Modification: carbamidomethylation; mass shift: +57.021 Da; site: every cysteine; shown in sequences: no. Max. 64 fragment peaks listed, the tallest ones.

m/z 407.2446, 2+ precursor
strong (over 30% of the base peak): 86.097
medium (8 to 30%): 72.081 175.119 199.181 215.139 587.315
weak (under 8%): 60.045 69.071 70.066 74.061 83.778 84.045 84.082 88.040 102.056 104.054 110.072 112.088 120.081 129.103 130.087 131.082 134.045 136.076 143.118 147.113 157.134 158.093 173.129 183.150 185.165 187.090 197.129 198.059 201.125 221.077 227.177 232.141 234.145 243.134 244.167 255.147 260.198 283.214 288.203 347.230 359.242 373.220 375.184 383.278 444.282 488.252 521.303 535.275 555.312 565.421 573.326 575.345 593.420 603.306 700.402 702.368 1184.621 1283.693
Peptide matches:
1. IIVDTPR: very high
Chemical formula: C36H64N10O11 | Monoisotopic mass: 812.4756 Da | Mass error: -1.2 ppm | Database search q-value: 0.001 | Source protein: Uncharacterized protein (SMACR_01844, A0A8S9A3L2) | Location: 239-245 | Taxon: Sordaria macrospora | Residues whose order the peaks leave open: T5-P6
Annotation: [(86.097, "Imm-L/I"), (199.181, "a2"), (587.315, "y5"), (72.081, "Imm-V"), (175.119, "y1"), (373.220, "y3"), (70.066, "Imm-P"), (700.402, "y6"), (227.177, "b2"), (255.147, "y2-NH3"), (488.252, "y4"), (74.061, "Imm-T"), (158.093, "y1-NH3"), (112.088, "Imm-R-NH3"), (88.040, "Imm-D")]

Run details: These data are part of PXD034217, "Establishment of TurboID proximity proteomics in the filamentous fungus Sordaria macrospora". The sample originates from Sordaria macrospora. Recorded for this sample: material: mycelium; medium: Sordaria Westergaard's medium with 50 nM biotin and 40 mg/L arginine; time: 4 days growth; treatment: biotin boost 10 µM, 30 min; extract: biotin affinity purification (Strep-Tactin). Proteolytic enzyme: trypsin. Mass spectrometer: Q Exactive HF. Fragments with a clear isotope pattern were recalculated as singly charged ions.